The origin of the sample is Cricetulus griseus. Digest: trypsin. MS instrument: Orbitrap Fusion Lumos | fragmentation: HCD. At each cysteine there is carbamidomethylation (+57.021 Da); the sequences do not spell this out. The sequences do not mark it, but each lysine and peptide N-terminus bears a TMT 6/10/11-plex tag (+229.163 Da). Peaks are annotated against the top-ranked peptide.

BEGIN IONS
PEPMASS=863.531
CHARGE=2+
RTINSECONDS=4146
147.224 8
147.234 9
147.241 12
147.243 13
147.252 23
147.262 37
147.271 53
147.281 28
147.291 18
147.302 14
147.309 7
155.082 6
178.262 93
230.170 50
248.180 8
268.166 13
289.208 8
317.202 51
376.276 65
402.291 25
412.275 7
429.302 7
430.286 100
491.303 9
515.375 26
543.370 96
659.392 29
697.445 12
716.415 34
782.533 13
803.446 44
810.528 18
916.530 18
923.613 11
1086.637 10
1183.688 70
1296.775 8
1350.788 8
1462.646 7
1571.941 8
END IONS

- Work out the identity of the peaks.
  internal PG 155.082, whole tag 230.170, internal LPG 268.166, a1 289.208, b1 317.202, y1 376.276, a2 402.291, b2-H2O 412.275, b2 430.286, y2 491.303, a3 515.375, b3 543.370, y4 659.392, b5 697.445, y5 716.415, a6 782.533, y6 803.446, b6 810.528, y7 916.530, b7 923.613, y9 1086.637, y10 1183.688, y11 1296.775, b12 1350.788

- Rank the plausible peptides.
    SLLPGLLSGPADK, 99%

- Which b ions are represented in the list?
  b1, b2, b3, b5, b6, b7 and b12.

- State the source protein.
  Enhancer of mRNA-decapping protein 4 (Edc4, A0A9J7FMR8), residues 697 to 709.